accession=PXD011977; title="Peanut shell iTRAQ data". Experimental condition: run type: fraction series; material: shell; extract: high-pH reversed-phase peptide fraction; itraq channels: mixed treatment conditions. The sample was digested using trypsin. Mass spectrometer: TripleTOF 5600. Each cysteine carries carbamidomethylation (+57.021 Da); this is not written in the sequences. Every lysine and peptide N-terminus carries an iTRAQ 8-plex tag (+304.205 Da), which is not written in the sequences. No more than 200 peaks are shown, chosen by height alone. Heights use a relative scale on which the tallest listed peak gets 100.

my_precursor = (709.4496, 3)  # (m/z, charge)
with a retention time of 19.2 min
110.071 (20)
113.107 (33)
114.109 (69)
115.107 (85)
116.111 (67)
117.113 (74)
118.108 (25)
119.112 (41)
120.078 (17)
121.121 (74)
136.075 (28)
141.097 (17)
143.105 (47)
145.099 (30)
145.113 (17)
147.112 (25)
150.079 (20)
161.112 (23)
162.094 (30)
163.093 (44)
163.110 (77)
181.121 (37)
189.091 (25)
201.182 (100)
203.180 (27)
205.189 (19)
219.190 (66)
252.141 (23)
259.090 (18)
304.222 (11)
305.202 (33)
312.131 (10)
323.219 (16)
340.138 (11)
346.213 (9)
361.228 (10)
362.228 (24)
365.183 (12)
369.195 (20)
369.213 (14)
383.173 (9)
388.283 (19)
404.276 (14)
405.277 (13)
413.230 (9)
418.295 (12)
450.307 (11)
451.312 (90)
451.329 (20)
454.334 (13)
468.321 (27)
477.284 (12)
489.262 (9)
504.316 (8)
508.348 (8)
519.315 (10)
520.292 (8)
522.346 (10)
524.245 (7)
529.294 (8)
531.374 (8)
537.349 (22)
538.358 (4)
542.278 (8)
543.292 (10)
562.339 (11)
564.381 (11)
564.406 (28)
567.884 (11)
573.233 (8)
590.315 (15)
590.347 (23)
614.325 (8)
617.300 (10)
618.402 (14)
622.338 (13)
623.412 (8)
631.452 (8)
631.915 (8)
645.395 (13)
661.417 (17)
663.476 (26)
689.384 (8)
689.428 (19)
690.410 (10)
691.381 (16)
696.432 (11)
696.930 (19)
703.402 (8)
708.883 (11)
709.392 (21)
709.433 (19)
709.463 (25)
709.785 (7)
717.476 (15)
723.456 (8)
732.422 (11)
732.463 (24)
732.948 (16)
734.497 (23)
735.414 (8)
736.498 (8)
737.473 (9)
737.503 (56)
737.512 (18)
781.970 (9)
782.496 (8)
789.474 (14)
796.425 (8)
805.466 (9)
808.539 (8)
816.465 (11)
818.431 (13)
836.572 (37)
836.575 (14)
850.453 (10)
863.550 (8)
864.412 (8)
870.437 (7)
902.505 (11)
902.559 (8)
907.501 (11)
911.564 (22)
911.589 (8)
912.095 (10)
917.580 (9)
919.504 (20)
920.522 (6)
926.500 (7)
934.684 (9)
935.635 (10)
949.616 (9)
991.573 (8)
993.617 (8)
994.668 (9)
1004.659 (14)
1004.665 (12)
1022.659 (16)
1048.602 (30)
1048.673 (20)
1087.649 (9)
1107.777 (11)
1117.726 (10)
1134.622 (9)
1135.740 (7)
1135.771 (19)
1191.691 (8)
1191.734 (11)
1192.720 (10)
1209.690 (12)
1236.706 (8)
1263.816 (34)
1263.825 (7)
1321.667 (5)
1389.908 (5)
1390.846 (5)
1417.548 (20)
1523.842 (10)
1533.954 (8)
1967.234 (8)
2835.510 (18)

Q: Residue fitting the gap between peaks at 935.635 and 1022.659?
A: The gap comes to 87.024. The residue that fits is serine (S), residue mass 87.032.

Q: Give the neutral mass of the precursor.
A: Evaluating 3 × (m/z − 1.00728) gives 2125.327 Da.

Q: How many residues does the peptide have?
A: Number of residues: 11.

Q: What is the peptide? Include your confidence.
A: KVVSLQEAVIK
Certainty: firm, 99%

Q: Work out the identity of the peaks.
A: 113.107 reporter | 114.109 reporter | 115.107 reporter | 116.111 reporter | 117.113 reporter | 118.108 reporter | 119.112 reporter | 121.121 reporter | 451.312 y1 | 468.321 b3^2 | 564.406 y2 | 623.412 b6-H2O^2 | 663.476 y3 | 696.930 b7^2 | 717.476 y4-NH3 | 723.456 b8-H2O^2 | 732.463 b8^2 | 734.497 y4 | 737.512 b1 | 781.970 b9^2 | 836.575 b2 | 863.550 y5 | 935.635 b3 | 1004.665 b4-H2O | 1022.659 b4 | 1087.649 y7-NH3 | 1135.771 b5 | 1191.734 y8 | 1263.816 b6